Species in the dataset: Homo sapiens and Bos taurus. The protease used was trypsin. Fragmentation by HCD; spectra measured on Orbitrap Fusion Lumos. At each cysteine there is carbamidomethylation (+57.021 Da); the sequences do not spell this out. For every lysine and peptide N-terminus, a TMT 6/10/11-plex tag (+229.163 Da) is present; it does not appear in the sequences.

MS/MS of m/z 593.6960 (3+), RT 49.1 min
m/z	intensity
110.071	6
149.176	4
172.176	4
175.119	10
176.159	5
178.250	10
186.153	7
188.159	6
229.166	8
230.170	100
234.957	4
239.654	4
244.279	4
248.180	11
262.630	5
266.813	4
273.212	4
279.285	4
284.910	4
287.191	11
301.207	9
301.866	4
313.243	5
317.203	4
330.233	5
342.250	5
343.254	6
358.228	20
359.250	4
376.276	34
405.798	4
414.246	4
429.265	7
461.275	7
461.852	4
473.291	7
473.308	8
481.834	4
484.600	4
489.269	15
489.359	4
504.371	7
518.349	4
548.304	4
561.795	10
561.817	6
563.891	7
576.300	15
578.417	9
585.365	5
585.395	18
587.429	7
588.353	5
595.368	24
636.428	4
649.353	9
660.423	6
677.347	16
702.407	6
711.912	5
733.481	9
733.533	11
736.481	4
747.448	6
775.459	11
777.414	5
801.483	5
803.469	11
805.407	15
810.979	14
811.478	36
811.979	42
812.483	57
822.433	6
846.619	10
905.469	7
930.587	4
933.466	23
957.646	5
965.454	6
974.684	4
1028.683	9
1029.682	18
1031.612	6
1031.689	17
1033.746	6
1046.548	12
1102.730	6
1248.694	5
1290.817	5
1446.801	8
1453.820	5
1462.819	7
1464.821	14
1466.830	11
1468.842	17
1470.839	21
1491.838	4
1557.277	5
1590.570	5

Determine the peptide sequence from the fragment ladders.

For precursor m/z 593.6960 and charge 3+: neutral mass 1778.066 Da.

y series | from C-terminus | start H2O + H+ (19.018):
y1 376.276: +357.258 = K(+229.16)
y2 733.533: +357.257 = K(+229.16)
y3 846.619: +113.086 = L/I
y4 974.684: +128.065 = Q
y5 1102.730: +128.046 = Q
y7 1290.817: +188.087 = a gap that may be S + T (this step gives no order)
What is left from the last y ion to MH+: 488.26 = a gap that may be C(+57.02) + V, or M + Q, after taking off the terminal +229.16 (this step gives no order)

The b series is read from the N-terminus and starts from a proton (1.007):
b1 287.191: +286.184 = G with the terminal +229.16
b2 358.228: +71.037 = A
b3 489.269: +131.041 = M
b4 576.300: +87.031 = S
b5 677.347: +101.047 = T
b6 805.407: +128.060 = Q
b7 933.466: +128.059 = Q
b8 1046.548: +113.082 = L/I
(MH+ - H2O) less the final b ion: 714.51 = a gap consistent with K(+229.16) + K(+229.16)

Spectrum assigned to GAMSTQQIKK (calc. 1778.069 Da). The mass differences alone cannot distinguish L from I.

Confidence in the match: 0.99
Annotation: intact tag = 230.170 | b(1) = 287.191 | a(2) = 330.233 | b(2) = 358.228 | y(1)-NH3 = 359.250 | y(1) = 376.276 | a(3) = 461.275 | b(3) = 489.269 | a(4) = 548.304 | b(4) = 576.300 | a(5) = 649.353 | b(5) = 677.347 | b(9)++ = 702.407 | y(2) = 733.533 | a(6) = 777.414 | b(6) = 805.407 | y(3) = 846.619 | a(7) = 905.469 | b(7) = 933.466 | y(4)-NH3 = 957.646 | y(4) = 974.684 | b(8) = 1046.548 | y(5) = 1102.730 | y(7) = 1290.817